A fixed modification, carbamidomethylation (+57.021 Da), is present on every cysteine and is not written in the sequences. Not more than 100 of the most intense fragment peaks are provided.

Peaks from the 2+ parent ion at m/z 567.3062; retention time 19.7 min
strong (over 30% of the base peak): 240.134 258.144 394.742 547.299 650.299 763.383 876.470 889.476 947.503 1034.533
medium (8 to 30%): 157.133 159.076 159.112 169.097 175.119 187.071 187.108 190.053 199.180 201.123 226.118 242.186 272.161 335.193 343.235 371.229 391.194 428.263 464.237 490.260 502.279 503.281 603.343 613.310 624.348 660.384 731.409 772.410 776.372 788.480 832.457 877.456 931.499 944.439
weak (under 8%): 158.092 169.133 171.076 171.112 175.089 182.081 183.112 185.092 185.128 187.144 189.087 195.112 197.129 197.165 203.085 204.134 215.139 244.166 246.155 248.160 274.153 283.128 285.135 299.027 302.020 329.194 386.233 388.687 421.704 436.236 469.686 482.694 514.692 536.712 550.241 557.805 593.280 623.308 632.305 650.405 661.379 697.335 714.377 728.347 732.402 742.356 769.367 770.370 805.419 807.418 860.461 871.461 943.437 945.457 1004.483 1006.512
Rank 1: VSALIGEESTK
P(correct): 0.99
Elemental formula: C48H84N12O19
Theoretical neutral mass: 1132.5976 Da
Precursor mass error: +0.2 ppm
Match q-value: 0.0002
Protein match: GDSL esterase/lipase At5g33370-like isoform X1 (LOC104215890, A0A1U7VCL2)
Neutral mass: 1132.598 Da
Fragment matches: y6 = 650.299, y7 = 763.383, b3-H2O = 240.134, y9 = 947.503, y8 = 876.470, b3 = 258.144, y10 = 1034.533, b2-H2O = 169.097, a2 = 159.112, b2 = 187.108, b4 = 371.229, internal SAL = 272.161, a4 = 343.235, y3 = 335.193, y4 = 464.237, y5 = 593.280, y2 = 248.160

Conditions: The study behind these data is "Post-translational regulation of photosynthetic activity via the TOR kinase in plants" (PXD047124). The sample was sourced from Nicotiana benthamiana. The sample: material: leaf; treatment: AZD-8055 (TOR inhibitor); dose: 10 µM. Enzyme used for proteolysis: trypsin. How were the spectra acquired? On Q Exactive, using HCD.